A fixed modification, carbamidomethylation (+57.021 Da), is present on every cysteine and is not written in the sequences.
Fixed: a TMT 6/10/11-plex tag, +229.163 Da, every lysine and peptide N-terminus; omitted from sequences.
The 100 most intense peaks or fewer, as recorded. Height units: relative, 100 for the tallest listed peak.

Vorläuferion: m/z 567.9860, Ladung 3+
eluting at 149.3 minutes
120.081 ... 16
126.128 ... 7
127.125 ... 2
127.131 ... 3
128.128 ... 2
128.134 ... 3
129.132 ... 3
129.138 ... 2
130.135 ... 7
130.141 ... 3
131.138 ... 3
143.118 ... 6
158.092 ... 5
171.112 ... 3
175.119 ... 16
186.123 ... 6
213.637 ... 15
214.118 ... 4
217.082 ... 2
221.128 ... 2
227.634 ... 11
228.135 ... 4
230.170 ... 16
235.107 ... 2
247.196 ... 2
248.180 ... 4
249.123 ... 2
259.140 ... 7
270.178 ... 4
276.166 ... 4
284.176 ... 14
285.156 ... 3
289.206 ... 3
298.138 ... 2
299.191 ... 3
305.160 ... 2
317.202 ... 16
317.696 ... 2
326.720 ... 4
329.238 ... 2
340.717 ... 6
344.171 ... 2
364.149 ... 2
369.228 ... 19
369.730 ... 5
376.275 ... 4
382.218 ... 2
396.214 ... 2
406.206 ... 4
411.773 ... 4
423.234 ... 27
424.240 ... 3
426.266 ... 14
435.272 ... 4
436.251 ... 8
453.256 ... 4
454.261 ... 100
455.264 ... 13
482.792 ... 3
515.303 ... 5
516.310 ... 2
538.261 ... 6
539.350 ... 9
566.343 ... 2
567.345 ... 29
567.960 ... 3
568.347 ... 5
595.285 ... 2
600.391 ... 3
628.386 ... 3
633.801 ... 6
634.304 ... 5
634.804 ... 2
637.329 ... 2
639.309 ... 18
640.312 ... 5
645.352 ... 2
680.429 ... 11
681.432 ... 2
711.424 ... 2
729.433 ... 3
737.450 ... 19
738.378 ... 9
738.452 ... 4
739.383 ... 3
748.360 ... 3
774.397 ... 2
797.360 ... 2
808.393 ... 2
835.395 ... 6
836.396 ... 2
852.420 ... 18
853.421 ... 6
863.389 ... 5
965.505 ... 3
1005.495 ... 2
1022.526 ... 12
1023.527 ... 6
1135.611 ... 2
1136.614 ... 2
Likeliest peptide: SHLLGINVTDFTR - 99%
Mods: only the fixed ones; Molecular formula: C73[13C]4H125N20[15N]O22; Backbone bonds with an ion: 12 of 12; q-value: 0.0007; Protein: Myosin-9 (MYH9, P35579); Residues: 375-387; Organism: Homo sapiens; Order not fixed by the main ion series: none
Matched peaks: 175.119 (y1), 276.166 (y2), 423.234 (y3), 538.261 (y4), 639.309 (y5), 738.378 (y6), 852.420 (y7), 965.505 (y8), 1022.526 (y9), 1135.611 (y10), 317.202 (b1), 454.261 (b2), 227.634 (b2 2+), 284.176 (b3 2+), 680.429 (b4), 340.717 (b4 2+), 737.450 (b5), 369.228 (b5 2+), 482.792 (b7 2+), 158.092 (y1-NH3), 259.140 (y2-NH3), 406.206 (y3-NH3), 835.395 (y7-NH3), 1005.495 (y9-NH3), 436.251 (b2-H2O), 289.206 (a1), 426.266 (a2), 539.350 (a3), 143.118 (internal-LG-CO), 171.112 (internal-LG), 186.123 (internal-NV-CO), 214.118 (internal-NV), 217.082 (internal-TD), 221.128 (internal-FT-CO), 228.135 (internal-IN), 249.123 (internal-FT), 285.156 (internal-GIN), 364.149 (internal-TDF), 120.081 (Imm-F), 230.170 (tag ion), 126.128 (reporter ion), 127.125 (reporter ion), 127.131 (reporter ion), 128.128 (reporter ion), 128.134 (reporter ion), 129.132 (reporter ion), 129.138 (reporter ion), 130.135 (reporter ion), 130.141 (reporter ion), 131.138 (reporter ion), 369.730 (b5 2+ iso1), 424.240 (y3 iso1), 455.264 (b2 iso1), 640.312 (y5 iso1), 681.432 (b4 iso1), 738.452 (b5 iso1), 739.383 (y6 iso1), 836.396 (y7-NH3 iso1), 853.421 (y7 iso1), 1023.527 (y9 iso1), 1136.614 (y10 iso1)

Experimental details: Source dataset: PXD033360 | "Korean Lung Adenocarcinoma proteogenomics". The sample derives from Homo sapiens. Recorded for this sample: material: lung tissue; clinical group: never-smoker lung adenocarcinoma without EGFR or ALK alteration; extract: tryptic peptides, high-pH reversed-phase fraction, global proteome; fraction: 19. Digestion enzyme: trypsin. Mass spectrometer Q Exactive, fragmentation HCD.